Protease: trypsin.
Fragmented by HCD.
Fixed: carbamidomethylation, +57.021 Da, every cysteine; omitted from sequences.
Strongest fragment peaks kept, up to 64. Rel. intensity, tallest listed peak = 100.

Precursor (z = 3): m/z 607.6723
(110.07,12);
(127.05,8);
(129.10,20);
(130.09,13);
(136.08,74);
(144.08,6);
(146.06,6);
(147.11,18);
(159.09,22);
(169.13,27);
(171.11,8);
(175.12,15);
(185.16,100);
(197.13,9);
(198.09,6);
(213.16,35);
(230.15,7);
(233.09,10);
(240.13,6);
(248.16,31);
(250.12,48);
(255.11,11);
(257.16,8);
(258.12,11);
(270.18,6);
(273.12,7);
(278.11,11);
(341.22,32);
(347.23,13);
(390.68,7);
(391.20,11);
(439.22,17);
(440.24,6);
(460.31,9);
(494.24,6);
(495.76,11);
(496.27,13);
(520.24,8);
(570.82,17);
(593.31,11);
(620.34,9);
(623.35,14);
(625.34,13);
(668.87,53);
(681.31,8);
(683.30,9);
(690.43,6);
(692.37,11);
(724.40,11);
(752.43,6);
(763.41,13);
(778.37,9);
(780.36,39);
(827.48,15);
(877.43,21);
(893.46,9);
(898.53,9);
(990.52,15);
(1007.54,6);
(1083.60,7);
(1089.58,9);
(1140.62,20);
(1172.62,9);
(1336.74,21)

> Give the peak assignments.
147.11 -> y(1)+ +K, 248.16 -> y(2)+ +T, 347.23 -> y(3)+ +V, 460.31 -> y(4)+ +L, 690.43 -> y(6)+ +MV, 827.48 -> y(7)+ +H, 898.53 -> y(8)+ +A, 1083.60 -> y(10)+ +GQ, 1140.62 -> y(11)+ +G, 570.82 -> y(11)++, 620.34 -> y(12)++ +V, 1336.74 -> y(13)+ +P, 668.87 -> y(13)++, 213.16 -> b(2)+ +VL, 270.18 -> b(3)+ +G, 129.10 -> y(1)-H2O+, 130.09 -> y(1)-NH3+, 230.15 -> y(2)-H2O+, 724.40 -> y(14)-NH3++, 185.16 -> a(2)+, 255.11 -> internal-GSQ-H2O, 273.12 -> internal-GSQ, 110.07 -> imm H

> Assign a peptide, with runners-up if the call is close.
VLGSQPVGGQAHMVLVTK, 99%

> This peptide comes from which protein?
Vitamin K-dependent protein Z (PROZ, P22891), residues 370 to 387.

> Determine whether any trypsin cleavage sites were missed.
None.

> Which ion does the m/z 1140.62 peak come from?
m/z 1140.62 is y(11)+: the last 11 residues (GGQAHMVLVTK), charge 1+.

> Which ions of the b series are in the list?
b2 and b3.